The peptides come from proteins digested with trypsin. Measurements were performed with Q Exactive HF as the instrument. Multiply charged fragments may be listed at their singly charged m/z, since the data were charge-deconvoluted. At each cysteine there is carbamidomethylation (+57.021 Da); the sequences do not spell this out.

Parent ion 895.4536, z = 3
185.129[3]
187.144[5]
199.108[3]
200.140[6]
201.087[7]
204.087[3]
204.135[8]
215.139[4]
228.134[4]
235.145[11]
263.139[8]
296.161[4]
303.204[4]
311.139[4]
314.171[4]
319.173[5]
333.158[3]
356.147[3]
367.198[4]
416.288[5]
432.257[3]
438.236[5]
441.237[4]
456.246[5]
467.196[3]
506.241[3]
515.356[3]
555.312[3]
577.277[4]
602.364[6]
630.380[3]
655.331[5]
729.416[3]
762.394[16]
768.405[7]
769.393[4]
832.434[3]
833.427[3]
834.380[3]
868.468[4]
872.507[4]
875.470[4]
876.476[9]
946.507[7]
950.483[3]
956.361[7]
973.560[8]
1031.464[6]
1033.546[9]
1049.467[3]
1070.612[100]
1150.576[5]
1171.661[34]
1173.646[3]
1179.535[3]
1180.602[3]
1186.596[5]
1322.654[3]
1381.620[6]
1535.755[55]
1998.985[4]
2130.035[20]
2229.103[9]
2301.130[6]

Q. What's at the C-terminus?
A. R = arginine.

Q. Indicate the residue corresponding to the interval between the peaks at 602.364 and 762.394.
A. The difference is 160.030, which corresponds to cysteine (C) with carbamidomethylation, residue mass 160.031.

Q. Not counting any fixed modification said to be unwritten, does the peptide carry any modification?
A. Modifications to report: none.

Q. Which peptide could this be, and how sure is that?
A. EALAAVMTYAKPEEFSALCGLLGSR
Reliability: 0.99

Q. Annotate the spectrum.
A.
mz,ion
201.087,b2
296.161,b3-H2O
314.171,b3
319.173,y3
356.147,int. PEE
367.198,b4-H2O
432.257,y4
438.236,y8++
456.246,b5
467.196,int. MTYA
555.312,b6
602.364,y6
655.331,y12++
762.394,y7
769.393,b8-H2O
832.434,y15++
875.470,y8
946.507,y9
1033.546,y10
1150.576,y21++
1180.602,y11
1535.755,y14
1998.985,y18
2130.035,y19
2229.103,y20

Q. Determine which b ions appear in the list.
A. b2, b3, b5 and b6.